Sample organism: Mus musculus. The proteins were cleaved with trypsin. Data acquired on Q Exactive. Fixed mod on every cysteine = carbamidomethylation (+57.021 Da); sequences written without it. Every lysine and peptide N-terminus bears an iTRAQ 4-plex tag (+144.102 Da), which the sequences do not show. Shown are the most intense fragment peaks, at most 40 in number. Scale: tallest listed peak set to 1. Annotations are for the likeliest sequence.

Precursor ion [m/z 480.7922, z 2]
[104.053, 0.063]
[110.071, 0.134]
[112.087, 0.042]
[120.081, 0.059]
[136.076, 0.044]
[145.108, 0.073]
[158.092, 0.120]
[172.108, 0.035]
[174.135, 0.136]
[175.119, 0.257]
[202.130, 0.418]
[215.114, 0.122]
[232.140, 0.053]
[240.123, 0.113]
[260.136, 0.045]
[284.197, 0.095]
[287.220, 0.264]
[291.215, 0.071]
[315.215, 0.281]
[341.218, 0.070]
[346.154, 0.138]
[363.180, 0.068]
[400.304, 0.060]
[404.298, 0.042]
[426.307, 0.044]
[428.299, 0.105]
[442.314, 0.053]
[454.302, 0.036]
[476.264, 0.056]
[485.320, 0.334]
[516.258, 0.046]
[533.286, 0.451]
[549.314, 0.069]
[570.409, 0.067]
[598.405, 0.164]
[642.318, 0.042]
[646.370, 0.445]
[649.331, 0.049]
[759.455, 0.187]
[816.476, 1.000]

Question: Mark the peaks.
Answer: {"y5": 533.286, "y6": 646.370, "b1": 202.130, "b4": 485.320, "b2": 315.215, "a2": 287.220, "y1": 175.119, "y7": 759.455, "b5": 598.405, "y3-NH3": 346.154, "a1": 174.135, "y2-NH3": 215.114, "y1-NH3": 158.092, "b3": 428.299, "internal ILG": 284.197, "intact tag": 145.108, "y3": 363.180, "a5": 570.409, "Imm-M": 104.053, "a3": 400.304, "y4": 476.264, "y2": 232.140, "y5-NH3": 516.258, "Imm-R-NH3": 112.087}

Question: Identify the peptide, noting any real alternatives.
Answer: GILGLMGR - confident, 99%

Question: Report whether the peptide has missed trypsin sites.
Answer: Zero missed sites.

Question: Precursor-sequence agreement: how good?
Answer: The m/z should be 480.7927 in theory, so the error is -1.0 ppm.

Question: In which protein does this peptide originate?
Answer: Epididymal protein 13 (Eddm13, E9Q7F5), residues 40 to 47.